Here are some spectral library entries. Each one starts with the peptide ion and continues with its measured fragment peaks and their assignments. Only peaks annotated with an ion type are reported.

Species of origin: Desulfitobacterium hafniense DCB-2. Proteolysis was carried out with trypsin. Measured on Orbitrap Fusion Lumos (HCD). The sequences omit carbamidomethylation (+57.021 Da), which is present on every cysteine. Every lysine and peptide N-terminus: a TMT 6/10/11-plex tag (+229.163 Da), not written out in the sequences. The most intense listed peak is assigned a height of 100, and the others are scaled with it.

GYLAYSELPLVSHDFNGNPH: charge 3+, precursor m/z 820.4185
102.0557 | 10 E immonium;
110.0722 | 38 H immonium;
136.0767 | 27 Y immonium;
156.0780 | 41 y1;
211.1456 | 22 int(LP);
225.0994 | 13 int(SH);
230.1717 | 15 intact tag;
235.1206 | 21 y2-H2O;
253.0949 | 14 int(HD);
253.1316 | 49 y2;
287.1937 | 11 b1;
340.1271 | 12 int(SHD);
450.2585 | 25 b2;
535.3488 | 16 a3;
563.3437 | 34 b3;
634.3812 | 82 b4;
649.3386 | 10 int(PLVSHD);
769.4501 | 16 a5;
797.4450 | 34 b5;
800.3395 | 12 y7;
866.4700 | 39 b6-H2O;
884.4793 | 34 b6;
985.5278 | 27 a7;
995.5101 | 24 b7-H2O;
1013.5219 | 100 b7;
1126.6080 | 34 b8
Confidence in the match: 99%

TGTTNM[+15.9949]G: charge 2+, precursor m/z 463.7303
159.0776 | 68 y2-CH4SO;
223.0764 | 42 y2;
230.1720 | 25 intact tag;
331.2207 | 28 b1;
388.2429 | 48 b2;
461.2971 | 35 a3;
471.2800 | 32 b3-H2O;
489.2914 | 96 b3;
562.3448 | 33 a4;
572.3292 | 57 b4-H2O;
590.3398 | 53 b4;
676.3885 | 36 a5;
686.3727 | 16 b5-H2O;
704.3839 | 100 b5
Confidence in the match: 98%